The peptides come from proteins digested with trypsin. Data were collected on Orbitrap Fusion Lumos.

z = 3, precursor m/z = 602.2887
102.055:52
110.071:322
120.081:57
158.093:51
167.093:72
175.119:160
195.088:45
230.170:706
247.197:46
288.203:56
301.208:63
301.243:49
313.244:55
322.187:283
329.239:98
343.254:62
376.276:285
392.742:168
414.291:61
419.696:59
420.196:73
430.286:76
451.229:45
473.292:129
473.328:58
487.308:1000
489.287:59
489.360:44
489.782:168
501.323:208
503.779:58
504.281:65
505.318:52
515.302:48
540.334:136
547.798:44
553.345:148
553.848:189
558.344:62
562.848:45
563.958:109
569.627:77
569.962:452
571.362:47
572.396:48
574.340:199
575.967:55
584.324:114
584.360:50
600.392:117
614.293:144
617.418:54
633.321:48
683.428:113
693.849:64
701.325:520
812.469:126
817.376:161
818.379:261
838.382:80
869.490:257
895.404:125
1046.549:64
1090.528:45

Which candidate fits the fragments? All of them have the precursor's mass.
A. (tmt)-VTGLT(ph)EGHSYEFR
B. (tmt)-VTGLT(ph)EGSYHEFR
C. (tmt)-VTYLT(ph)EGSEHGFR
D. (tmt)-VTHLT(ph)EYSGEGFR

A

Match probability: 0.99
Marked peaks:
* 102.06 = imm E
* 110.07 = imm H
* 120.08 = imm F
* 158.09 = y1-NH3
* 167.09 = internal GH-CO
* 175.12 = y1
* 195.09 = internal GH
* 230.17 = intact tag
* 301.24 = a1
* 322.19 = y2
* 329.24 = b1
* 419.70 = y6++
* 430.29 = b2
* 451.23 = y3
* 487.31 = b3
* 503.78 = b8-H3PO4++
* 504.28 = b8-H3PO4++ M+1
* 569.63 = p-H3PO4+++
* 572.40 = a4
* 600.39 = b4
* 614.29 = y4
* 683.43 = b5-H3PO4
* 701.33 = y5
* 812.47 = b6-H3PO4
* 838.38 = y6
* 869.49 = b7-H3PO4
* 895.40 = y7